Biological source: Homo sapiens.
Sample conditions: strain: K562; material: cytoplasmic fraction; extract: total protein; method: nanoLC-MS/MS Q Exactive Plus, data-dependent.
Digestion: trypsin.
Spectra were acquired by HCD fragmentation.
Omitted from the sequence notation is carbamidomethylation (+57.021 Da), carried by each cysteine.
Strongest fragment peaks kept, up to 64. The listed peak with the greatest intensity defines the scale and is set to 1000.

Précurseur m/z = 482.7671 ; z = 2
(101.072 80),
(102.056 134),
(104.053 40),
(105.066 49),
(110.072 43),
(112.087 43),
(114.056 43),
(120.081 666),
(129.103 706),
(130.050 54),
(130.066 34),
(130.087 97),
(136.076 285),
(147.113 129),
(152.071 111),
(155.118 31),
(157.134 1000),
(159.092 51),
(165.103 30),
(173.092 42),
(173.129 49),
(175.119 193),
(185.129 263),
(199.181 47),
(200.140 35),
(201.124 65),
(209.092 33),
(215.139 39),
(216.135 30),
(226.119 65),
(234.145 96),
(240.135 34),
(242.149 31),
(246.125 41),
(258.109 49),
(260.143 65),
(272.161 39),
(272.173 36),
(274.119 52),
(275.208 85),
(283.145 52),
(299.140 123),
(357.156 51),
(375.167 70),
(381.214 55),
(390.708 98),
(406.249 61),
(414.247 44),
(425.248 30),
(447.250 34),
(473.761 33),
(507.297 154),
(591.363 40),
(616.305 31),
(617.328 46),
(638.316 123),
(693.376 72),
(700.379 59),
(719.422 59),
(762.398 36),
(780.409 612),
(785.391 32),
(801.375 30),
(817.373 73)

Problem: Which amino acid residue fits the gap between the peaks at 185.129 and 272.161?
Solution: Here the gap is 87.032, a match for serine (S) with its residue mass of 87.032.

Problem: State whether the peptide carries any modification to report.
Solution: No modifications to list.

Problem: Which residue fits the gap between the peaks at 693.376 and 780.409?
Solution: With a residue mass of 87.032, serine (S) matches the gap of 87.033.

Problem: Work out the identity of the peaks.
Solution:
  104.053 imm. M
  129.103 y1-18
  130.087 y1-17
  147.113 y1
  157.134 a2
  159.092 imm. W
  185.129 b2
  272.161 b3
  275.208 y2
  357.156 internal SWT-18
  375.167 internal SWT
  390.708 y6^2
  406.249 y3
  447.250 y7^2
  473.761 p-18^2
  507.297 y4
  693.376 y5
  762.398 y6-18
  780.409 y6

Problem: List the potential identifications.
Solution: AISWTMKK
Chance of being right: 99%

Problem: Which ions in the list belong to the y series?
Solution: y1, y2, y3, y4, y5, y6 and y7.

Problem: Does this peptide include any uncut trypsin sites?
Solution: Cleavage did not occur after K7; the total is 1.

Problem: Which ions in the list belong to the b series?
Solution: b2 and b3.

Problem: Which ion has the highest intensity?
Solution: For m/z 157.134, the assignment is a2: the first 2 residues (AI), charge 1+, minus CO.